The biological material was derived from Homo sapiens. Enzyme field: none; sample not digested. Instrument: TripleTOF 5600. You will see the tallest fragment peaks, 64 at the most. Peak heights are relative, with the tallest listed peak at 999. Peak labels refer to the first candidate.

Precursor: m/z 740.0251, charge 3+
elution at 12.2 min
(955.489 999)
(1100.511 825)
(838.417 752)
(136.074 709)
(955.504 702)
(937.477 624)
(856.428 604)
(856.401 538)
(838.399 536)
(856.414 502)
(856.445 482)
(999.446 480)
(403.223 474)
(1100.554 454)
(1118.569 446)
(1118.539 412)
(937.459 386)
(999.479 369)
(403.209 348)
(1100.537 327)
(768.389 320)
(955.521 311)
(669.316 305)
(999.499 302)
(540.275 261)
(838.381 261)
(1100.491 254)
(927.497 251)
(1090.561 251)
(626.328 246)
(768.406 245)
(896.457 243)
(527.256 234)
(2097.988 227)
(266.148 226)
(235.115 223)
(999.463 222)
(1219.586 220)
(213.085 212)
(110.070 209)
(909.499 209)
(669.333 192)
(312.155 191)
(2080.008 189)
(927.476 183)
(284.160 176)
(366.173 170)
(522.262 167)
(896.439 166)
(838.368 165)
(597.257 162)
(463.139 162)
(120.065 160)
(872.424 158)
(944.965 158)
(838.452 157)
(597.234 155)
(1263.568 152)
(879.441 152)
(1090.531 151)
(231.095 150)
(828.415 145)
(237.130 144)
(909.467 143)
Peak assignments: {"955.489": "b9", "1100.511": "y10", "136.074": "imm(Y)", "937.477": "b9-H2O", "838.399": "b8-H2O", "856.414": "b8", "403.223": "y4", "1118.539": "b10", "1100.537": "b10-H2O", "768.389": "y7", "669.316": "y6", "540.275": "y5", "927.497": "a9", "1090.561": "a10", "626.328": "int. PRSGEV", "527.256": "int. PRSGE", "266.148": "int. PSV-H2O", "235.115": "int. HP", "999.463": "y9", "1219.586": "b11", "213.085": "b2-H2O", "110.070": "imm(H)", "312.155": "b3-H2O", "284.160": "int. PSV", "366.173": "int. VEH", "522.262": "y5-H2O", "896.439": "y8", "120.065": "y1", "944.965": "y17++", "1263.568": "y11", "879.441": "y8-NH3", "231.095": "b2", "828.415": "a8"}
Leading candidate: ETVPRSGEVYTCQVEHPSVT - near certain
Precursor mass error: +7.3 ppm | Share of listed intensity explained: 52% | Bonds covered: 12 of 19 | Observed mass: 2217.053 Da | Residues whose order the peaks leave open: E1-T2, P4-E8, P17-V19